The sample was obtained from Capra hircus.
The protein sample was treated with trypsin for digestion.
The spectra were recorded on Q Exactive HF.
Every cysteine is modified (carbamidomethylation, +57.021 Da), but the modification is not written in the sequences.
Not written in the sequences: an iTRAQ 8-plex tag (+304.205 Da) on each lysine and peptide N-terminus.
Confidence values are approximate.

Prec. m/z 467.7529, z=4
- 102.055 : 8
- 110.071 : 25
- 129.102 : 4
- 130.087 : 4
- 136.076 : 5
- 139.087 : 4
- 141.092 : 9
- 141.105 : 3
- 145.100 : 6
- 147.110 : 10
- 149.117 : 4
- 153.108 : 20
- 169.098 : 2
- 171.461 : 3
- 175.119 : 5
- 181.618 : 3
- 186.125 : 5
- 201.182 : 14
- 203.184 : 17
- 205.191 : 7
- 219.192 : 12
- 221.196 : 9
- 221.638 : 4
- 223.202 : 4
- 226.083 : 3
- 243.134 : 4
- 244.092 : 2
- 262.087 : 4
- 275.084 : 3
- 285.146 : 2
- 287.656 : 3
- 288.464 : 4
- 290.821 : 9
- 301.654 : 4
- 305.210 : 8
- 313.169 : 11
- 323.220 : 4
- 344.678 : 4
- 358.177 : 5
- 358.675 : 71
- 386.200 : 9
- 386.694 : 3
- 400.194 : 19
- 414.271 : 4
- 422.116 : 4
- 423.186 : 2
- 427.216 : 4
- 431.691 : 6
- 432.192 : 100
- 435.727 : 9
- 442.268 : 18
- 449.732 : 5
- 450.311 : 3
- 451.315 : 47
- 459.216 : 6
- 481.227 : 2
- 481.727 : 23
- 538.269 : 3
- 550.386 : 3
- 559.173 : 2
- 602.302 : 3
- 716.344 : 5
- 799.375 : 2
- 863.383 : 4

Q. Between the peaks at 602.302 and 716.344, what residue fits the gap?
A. The gap amounts to 114.042; the matching residue is asparagine (N) at residue mass 114.043.

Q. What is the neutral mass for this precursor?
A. 1866.982 Da, where the mass equals 4 times (m/z − 1.00728).

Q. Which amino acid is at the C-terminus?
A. Residue: lysine (K).

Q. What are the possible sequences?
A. HCNM[+15.9949]VLENVK - near certain

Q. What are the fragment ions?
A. imm(E) at 102.055 | imm(H) at 110.071 | b1++ at 221.638 | int(EN-H2O) at 226.083 | int(LE) at 243.134 | int(EN) at 244.092 | int(NM[+15.9949]) at 262.087 | b2++ at 301.654 | tag ion at 305.210 | b3++ at 358.675 | a1 at 414.271 | int(CNM[+15.9949]) at 422.116 | b4-H2O++ at 423.186 | b4++ at 432.192 | b1 at 442.268 | y1 at 451.315 | b5++ at 481.727 | b6++ at 538.269 | y2 at 550.386 | b2 at 602.302 | b3 at 716.344 | b4-CH4SO at 799.375 | b4 at 863.383